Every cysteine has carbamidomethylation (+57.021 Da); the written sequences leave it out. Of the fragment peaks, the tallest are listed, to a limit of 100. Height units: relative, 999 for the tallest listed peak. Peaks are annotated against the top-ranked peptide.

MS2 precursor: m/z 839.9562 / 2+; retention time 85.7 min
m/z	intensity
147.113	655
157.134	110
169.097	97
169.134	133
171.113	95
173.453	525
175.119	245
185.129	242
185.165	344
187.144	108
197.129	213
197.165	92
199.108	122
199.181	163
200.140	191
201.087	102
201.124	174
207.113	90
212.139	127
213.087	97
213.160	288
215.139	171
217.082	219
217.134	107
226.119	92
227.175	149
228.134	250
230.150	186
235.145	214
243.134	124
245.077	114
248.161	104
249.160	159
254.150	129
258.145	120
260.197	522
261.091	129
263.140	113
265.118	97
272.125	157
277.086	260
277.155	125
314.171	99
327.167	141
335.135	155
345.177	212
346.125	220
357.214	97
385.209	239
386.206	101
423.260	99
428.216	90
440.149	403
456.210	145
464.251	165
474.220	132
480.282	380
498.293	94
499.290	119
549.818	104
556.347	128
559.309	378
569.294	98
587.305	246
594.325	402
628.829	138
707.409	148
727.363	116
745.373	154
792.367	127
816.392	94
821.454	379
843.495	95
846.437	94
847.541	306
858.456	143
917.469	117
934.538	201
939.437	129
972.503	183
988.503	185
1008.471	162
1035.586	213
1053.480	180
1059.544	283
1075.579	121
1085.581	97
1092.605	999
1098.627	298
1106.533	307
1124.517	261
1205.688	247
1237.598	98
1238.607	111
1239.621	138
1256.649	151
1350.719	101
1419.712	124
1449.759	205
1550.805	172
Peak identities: y1 147.113, y2 260.197, y3 423.260, y4 480.282, y5 594.325, y6 707.409, y7 821.454, y8 934.538, y9 1035.586, y10 1092.605, y11 1205.688, y13 1449.759, y14 1550.805, b2 230.150, b3 345.177, b4 474.220, b5 587.305, b7 745.373, b8 858.456, b9 972.503, b10 1085.581, b12 1256.649, b12²⁺ 628.829, b13 1419.712, y10-NH3 1075.579, b2-H2O 212.139, b3-H2O 327.167, b4-H2O 456.210, b5-H2O 569.294, b7-H2O 727.363, b12-NH3 1239.621, a5 559.309, internal-NGY 335.135, internal-TDE 346.125, internal-GTLN 386.206
Match: KTDEIGTLNLNGYIK
Match probability: 0.99
Competing matches: none in contention
Modified residues: none | Chemical formula: C74H123N19O25 | Calculated mass: 1677.8938 Da | Precursor mass error: +2.4 ppm | Backbone bonds with an ion: 14 of 14 | Protein match: Efflux transporter, RND family, MFP subunit (HMPREF0397_1343, D5RDQ8) | Residues: 47-61 | Observed mass: 1677.898 Da | Stretches of unproven order: none

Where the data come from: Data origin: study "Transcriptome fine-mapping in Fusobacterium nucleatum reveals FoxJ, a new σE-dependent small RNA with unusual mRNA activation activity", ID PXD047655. Origin (species): Fusobacterium nucleatum subsp. nucleatum ATCC 23726. Recorded for this sample: strain: ATCC 23726; material: cells; genome: NZ_CP028109.1. Digested with trypsin. How were the spectra acquired? On Orbitrap Fusion, using HCD.